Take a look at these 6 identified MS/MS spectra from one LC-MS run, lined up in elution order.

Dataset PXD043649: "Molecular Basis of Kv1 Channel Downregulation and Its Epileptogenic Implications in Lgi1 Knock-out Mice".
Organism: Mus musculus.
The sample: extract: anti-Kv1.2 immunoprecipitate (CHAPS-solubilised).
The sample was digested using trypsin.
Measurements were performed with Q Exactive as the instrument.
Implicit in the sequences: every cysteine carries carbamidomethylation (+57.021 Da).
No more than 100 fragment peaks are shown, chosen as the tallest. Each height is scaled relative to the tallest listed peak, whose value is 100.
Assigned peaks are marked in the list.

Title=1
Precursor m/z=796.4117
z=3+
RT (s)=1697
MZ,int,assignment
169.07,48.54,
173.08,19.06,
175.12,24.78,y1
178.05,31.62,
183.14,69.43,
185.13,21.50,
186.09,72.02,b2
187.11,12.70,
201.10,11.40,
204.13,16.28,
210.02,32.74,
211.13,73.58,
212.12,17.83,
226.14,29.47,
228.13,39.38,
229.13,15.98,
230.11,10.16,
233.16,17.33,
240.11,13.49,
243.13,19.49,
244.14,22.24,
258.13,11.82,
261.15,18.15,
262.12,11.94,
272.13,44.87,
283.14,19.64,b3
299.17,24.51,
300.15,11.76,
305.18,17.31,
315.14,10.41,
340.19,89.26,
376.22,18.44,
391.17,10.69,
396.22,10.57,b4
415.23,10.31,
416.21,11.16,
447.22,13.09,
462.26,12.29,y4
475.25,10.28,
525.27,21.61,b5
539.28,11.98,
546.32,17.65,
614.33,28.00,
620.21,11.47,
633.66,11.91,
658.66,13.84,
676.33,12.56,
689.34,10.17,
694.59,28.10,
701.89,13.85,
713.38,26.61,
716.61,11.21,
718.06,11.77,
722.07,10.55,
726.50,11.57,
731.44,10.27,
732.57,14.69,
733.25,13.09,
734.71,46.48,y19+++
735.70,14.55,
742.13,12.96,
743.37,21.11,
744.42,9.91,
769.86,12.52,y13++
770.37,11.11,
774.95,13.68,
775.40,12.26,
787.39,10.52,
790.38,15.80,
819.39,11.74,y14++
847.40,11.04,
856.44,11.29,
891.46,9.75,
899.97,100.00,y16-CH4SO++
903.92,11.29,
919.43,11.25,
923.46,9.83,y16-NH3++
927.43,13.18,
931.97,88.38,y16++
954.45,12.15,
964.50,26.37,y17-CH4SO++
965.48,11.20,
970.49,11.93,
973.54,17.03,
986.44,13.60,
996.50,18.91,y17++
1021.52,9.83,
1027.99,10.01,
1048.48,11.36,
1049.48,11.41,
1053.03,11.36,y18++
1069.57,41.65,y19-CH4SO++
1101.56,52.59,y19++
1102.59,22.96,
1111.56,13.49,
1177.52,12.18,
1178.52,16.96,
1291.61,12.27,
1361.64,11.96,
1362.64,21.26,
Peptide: GQPLEPKVYTM(ox)GPPREELSSR - fairly high, 90%
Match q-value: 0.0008; Precursor neutral mass: 2386.213 Da

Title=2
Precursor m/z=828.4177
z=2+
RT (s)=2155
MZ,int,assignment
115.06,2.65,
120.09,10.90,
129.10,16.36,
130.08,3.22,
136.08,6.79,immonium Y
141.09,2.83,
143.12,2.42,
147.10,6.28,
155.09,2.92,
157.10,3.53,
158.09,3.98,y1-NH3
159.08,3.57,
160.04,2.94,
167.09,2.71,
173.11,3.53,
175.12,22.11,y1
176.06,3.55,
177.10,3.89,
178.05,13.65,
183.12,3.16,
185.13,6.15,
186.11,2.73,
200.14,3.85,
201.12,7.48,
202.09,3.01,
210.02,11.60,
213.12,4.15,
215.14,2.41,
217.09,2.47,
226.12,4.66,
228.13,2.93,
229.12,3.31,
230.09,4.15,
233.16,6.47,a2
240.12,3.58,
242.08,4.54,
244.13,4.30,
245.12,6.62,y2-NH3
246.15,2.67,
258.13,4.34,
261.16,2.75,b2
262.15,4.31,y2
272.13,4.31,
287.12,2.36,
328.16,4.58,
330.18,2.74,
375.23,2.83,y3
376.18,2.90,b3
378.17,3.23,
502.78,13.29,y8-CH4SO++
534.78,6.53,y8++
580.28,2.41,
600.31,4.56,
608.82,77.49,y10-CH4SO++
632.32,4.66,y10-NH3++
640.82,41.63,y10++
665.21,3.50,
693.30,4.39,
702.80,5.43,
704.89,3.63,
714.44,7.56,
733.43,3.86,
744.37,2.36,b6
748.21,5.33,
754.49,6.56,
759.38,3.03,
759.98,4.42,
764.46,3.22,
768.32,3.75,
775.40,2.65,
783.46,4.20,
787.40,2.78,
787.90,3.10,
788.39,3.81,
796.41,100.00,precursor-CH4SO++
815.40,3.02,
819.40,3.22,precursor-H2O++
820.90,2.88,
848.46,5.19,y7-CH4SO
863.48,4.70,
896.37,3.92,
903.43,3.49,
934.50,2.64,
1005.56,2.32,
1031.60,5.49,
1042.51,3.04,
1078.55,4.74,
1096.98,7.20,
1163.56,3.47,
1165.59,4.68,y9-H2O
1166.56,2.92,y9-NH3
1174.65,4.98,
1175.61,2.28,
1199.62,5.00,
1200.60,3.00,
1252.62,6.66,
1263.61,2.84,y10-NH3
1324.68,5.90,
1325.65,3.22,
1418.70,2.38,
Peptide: IFDPDRYQM(ox)VISR - high, 99%
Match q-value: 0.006; Precursor neutral mass: 1654.821 Da

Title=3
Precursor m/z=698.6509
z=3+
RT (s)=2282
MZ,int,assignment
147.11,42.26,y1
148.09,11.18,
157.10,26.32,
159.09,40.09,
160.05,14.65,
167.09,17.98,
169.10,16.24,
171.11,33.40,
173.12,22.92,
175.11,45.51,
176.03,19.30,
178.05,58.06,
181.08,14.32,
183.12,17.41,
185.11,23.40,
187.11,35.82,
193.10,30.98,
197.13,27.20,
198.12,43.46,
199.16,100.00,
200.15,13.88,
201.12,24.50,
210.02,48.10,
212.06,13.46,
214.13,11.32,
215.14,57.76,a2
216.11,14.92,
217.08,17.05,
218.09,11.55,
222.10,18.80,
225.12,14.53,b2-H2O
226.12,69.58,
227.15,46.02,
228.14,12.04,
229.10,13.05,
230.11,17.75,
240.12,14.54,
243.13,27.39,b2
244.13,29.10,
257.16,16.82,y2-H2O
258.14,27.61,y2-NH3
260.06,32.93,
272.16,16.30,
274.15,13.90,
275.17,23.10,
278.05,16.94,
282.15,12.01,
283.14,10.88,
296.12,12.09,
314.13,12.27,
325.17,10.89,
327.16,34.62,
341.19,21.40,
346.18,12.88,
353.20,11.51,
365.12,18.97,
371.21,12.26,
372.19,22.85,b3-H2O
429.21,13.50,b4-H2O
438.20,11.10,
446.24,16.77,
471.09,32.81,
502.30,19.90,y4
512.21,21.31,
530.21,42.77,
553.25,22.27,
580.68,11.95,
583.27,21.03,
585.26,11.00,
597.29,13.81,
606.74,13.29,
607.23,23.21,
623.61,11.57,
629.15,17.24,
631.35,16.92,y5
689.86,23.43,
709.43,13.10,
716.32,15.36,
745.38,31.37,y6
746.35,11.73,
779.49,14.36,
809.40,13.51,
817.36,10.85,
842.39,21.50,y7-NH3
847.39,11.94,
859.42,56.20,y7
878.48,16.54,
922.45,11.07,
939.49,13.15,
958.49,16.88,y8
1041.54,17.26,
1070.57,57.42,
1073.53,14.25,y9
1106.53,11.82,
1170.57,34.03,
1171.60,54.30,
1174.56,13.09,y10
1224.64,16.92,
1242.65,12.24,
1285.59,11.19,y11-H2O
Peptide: ELFGCPSETDVNNENLQK - high, 99%
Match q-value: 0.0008; Precursor neutral mass: 2092.931 Da

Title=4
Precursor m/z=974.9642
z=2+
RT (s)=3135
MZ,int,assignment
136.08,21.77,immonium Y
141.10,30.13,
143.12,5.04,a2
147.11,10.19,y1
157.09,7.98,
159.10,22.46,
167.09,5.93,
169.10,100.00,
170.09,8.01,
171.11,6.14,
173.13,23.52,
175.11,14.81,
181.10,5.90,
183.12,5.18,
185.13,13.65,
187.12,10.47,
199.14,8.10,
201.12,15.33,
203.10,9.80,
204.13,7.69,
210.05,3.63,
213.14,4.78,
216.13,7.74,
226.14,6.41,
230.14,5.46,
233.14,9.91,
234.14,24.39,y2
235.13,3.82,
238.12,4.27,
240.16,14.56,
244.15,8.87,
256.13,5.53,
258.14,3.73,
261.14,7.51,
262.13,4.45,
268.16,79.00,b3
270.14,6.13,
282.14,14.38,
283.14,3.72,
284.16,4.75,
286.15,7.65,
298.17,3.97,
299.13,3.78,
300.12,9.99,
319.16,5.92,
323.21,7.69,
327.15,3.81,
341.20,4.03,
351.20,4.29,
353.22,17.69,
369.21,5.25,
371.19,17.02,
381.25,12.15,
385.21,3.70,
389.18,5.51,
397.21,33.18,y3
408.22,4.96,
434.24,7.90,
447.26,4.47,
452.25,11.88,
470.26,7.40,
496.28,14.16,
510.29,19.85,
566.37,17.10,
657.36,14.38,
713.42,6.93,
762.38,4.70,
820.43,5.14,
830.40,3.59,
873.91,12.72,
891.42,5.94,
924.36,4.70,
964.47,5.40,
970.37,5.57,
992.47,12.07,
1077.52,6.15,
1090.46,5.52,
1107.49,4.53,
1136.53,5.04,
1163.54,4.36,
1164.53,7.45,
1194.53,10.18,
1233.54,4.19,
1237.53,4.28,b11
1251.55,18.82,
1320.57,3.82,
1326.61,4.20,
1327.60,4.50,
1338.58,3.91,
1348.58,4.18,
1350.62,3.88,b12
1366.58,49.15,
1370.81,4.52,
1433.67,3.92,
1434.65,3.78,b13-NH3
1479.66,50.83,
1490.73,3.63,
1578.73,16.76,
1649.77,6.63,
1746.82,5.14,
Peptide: GLPQLFCSSSCLTTYSK - fairly high, 90%; GLPLQFCSSSCLTTYSK - very low, 5%
These differ by one swap of neighbours.
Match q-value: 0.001; Precursor neutral mass: 1947.914 Da

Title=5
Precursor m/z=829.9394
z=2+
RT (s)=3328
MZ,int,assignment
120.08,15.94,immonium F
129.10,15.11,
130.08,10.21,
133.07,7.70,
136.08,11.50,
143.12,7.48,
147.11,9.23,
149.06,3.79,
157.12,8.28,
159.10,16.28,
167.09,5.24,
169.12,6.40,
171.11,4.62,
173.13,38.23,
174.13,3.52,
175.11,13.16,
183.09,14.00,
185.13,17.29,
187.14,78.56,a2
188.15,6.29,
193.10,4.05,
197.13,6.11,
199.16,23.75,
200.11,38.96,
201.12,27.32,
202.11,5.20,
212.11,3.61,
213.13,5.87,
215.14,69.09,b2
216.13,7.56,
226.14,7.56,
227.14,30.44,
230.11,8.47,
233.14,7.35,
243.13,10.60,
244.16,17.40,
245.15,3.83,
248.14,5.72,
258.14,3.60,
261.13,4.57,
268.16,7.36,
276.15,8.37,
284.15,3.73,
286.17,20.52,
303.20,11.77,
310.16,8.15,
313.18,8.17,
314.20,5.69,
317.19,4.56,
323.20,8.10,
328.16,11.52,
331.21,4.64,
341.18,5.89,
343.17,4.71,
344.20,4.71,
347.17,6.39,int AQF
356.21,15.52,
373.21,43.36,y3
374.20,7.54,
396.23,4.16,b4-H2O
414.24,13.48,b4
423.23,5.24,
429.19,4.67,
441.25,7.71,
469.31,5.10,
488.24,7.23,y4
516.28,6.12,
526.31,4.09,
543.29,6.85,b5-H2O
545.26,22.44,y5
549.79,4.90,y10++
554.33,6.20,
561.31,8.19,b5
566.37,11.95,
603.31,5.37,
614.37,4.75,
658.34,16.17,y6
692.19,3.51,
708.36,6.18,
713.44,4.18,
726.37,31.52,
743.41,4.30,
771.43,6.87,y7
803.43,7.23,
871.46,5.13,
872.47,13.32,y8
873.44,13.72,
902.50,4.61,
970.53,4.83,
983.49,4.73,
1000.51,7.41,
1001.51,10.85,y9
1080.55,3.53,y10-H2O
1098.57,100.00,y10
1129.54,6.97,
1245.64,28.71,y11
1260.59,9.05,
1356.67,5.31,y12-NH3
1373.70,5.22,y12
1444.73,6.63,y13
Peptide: TLAQFPETLLGDPEK - high, 99%
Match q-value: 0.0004; Precursor neutral mass: 1657.864 Da

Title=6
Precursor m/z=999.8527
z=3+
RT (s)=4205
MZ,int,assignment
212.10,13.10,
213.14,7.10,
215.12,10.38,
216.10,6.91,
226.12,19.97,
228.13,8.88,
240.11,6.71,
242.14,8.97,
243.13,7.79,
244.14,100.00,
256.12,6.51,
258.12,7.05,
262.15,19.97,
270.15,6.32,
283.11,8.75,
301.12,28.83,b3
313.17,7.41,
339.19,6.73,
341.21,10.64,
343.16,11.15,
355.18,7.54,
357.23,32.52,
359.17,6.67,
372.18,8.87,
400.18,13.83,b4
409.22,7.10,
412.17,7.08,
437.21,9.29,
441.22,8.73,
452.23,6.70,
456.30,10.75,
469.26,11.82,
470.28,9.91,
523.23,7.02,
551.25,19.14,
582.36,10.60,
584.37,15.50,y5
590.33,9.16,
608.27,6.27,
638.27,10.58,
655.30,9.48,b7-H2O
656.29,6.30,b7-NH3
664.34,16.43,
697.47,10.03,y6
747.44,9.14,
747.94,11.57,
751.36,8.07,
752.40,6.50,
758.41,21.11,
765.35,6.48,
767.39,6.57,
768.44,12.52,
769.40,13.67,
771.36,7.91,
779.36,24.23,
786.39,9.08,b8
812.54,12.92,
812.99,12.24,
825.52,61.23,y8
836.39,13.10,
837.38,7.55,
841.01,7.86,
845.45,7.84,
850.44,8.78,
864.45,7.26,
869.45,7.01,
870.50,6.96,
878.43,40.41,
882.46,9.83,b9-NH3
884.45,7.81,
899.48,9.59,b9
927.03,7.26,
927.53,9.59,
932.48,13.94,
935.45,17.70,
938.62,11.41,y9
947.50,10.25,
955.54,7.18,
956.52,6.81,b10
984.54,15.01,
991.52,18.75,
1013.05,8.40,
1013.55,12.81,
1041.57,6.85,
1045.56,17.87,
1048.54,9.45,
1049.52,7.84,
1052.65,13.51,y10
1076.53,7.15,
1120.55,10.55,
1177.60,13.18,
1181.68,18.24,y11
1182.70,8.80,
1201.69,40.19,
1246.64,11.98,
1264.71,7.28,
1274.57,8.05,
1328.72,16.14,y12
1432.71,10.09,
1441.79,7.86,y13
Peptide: NEGVSSVLLGASNAEQLM(ox)ENIGAIQVLPK - fairly high, 90%
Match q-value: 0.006; Precursor neutral mass: 2996.536 Da